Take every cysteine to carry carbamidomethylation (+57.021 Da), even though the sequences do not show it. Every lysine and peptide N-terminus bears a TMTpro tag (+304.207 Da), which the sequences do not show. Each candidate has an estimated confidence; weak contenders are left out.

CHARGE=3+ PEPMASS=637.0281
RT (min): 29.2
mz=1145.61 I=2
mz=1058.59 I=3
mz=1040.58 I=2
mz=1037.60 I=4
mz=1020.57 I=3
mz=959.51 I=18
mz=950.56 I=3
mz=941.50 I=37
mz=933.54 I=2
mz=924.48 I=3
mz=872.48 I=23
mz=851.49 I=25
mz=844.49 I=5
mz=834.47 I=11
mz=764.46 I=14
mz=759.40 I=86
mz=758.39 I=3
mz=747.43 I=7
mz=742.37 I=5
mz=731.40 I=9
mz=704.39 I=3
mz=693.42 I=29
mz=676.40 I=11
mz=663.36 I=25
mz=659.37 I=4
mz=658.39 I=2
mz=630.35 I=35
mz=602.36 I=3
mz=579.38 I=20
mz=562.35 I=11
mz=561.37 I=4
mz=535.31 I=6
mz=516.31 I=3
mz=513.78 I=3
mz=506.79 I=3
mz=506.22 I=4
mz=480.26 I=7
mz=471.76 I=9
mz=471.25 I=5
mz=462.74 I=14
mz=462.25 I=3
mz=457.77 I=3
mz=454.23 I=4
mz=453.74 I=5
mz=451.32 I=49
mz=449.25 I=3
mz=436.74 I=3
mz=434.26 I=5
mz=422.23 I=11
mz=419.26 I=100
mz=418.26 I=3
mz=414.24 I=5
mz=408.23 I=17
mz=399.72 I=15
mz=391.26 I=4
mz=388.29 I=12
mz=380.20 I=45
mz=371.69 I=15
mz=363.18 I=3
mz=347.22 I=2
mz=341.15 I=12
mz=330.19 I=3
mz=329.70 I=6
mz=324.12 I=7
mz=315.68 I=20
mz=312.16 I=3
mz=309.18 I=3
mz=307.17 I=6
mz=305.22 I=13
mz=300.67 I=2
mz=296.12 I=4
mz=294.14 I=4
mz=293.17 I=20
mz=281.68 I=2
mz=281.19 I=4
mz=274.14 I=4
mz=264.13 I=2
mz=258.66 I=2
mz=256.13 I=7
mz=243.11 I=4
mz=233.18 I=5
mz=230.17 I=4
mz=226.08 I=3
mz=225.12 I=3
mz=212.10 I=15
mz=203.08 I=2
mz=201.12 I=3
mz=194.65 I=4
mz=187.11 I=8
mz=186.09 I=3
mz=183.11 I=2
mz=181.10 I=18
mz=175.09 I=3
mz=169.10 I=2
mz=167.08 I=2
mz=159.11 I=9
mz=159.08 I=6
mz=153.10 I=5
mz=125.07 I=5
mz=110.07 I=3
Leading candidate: NPNELSVSANQK
Probability correct: 99%
Chemical formula: C69[13C]14H139N19[15N]4O27
Monoisotopic mass: 1908.0562 Da
Bonds covered: 11 of 11
Organism: Homo sapiens
Measured neutral mass: 1908.062 Da
Order not shown by the fragments: none
Assignments: 159.08 SA internal; 159.11 SV-CO internal; 169.10 SV-H2O internal; 183.11 LS-H2O internal; 186.09 AN internal; 187.11 SV internal; 201.12 LS internal; 212.10 PN internal; 243.11 NQ internal; 256.13 SVS-H2O internal; 274.14 SVS internal; 281.68 y2-NH3++; 305.22 whole tag; 341.15 PNE internal; 347.22 y3++; 391.26 a1+; 419.26 b1+; 451.32 y1+; 454.23 PNEL internal; 516.31 b2+; 561.37 y2-H2O+; 562.35 y2-NH3+; 579.38 y2+; 602.36 a3+; 630.35 b3+; 676.40 y3-NH3+; 693.42 y3+; 731.40 a4+; 742.37 b4-NH3+; 747.43 y4-NH3+; 759.40 b4+; 764.46 y4+; 834.47 y5-NH3+; 844.49 a5+; 851.49 y5+; 872.48 b5+; 933.54 y6-NH3+; 941.50 b6-H2O+; 950.56 y6+; 959.51 b6+; 1020.57 y7-NH3+; 1037.60 y7+; 1040.58 b7-H2O+; 1058.59 b7+; 1145.61 b8+

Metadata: The specimen is from Homo sapiens. The peptides come from proteins digested with trypsin. Spectra were acquired by HCD fragmentation.